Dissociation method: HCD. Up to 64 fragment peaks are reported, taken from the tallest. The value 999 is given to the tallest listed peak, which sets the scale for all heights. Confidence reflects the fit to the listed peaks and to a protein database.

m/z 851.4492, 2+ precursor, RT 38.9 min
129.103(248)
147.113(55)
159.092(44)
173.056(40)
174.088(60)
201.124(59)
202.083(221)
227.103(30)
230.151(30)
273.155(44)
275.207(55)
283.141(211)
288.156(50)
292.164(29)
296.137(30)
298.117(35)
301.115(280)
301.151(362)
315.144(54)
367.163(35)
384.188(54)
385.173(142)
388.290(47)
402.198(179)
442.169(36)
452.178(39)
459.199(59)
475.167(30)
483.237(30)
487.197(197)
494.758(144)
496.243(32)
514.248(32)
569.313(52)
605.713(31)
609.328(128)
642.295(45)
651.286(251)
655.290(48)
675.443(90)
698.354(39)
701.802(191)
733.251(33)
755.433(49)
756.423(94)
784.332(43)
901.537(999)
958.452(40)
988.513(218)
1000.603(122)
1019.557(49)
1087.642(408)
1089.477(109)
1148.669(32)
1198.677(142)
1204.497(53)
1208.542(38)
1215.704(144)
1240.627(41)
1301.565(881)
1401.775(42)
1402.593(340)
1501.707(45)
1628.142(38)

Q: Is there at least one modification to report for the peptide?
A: No reportable modification.

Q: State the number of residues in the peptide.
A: A total of 15 residues.

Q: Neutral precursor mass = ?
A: First m/z − 1.00728, then × 2: 1700.884 Da.

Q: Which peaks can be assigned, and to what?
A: 147.11 y1 +K; 275.21 y2 +K; 388.29 y3 +L; 675.44 y6 +STV; 901.54 y8 +PE; 1000.60 y9 +V; 1087.64 y10 +S; 1215.70 y11 +Q; 1401.78 y12 +W; 173.06 b2 +GD; 301.12 b3 +Q; 487.20 b4 +W; 129.10 y1-H2O; 1198.68 y11-NH3; 756.42 y13-H2O^2+; 784.33 b7-NH3; 459.20 a4; 288.16 STV internal; 514.25 PESTV internal; 159.09 immonium W

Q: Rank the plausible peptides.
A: GDQWQSVPESTVLKK
Probability correct: 99%

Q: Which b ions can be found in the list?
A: b2, b3 and b4.

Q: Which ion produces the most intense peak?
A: At m/z 901.537: y8, corresponding to the last 8 residues (PESTVLKK), charge 1+.

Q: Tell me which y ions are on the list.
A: y1, y2, y3, y6, y8, y9, y10, y11 and y12.

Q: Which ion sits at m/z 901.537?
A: That peak, m/z 901.537, is y8: the last 8 residues (PESTVLKK), charge 1+.